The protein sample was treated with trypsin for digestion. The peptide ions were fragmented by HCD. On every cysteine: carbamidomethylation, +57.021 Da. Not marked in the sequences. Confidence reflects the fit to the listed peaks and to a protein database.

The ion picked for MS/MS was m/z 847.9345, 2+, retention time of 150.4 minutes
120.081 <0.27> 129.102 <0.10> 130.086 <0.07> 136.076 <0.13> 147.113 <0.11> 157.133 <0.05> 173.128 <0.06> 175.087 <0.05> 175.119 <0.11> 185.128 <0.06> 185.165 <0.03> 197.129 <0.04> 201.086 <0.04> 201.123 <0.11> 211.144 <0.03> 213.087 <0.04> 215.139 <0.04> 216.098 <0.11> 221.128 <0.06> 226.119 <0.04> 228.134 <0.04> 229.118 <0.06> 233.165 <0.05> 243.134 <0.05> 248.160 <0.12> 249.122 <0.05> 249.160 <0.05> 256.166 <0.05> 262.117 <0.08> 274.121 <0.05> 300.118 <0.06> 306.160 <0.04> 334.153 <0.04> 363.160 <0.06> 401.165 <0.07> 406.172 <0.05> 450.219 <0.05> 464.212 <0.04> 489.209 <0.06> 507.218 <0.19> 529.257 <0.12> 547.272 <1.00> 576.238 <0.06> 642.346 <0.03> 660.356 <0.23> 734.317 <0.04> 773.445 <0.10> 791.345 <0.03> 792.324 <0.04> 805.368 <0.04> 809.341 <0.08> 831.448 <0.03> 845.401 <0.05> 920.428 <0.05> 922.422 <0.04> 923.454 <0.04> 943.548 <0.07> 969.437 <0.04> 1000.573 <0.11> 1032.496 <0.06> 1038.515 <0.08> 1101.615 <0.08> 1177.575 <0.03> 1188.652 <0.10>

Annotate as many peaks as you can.
imm(F) = 120.08 | y1-H2O = 129.10 | y1-NH3 = 130.09 | y1 = 147.11 | internal-LP = 211.14 | internal-NT = 216.10 | internal-GGL = 228.13 | y2 = 248.16 | internal-FN = 262.12 | b2-H2O = 274.12 | internal-PSD = 300.12 | internal-PSDT = 401.17 | b3 = 406.17 | y4 = 450.22 | b4-H2O = 489.21 | b4 = 507.22 | y5-H2O = 529.26 | y5 = 547.27 | b5-H2O = 576.24 | y6-H2O = 642.35 | y6 = 660.36 | y7 = 773.45 | b8 = 809.34 | b9 = 922.42 | y9 = 943.55 | y10 = 1000.57 | y11 = 1101.62 | y12 = 1188.65

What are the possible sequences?
[Carbamyl]-TFNTSTGGLLLPSDTK
Estimated probability: 99%
Other possibilities: n/a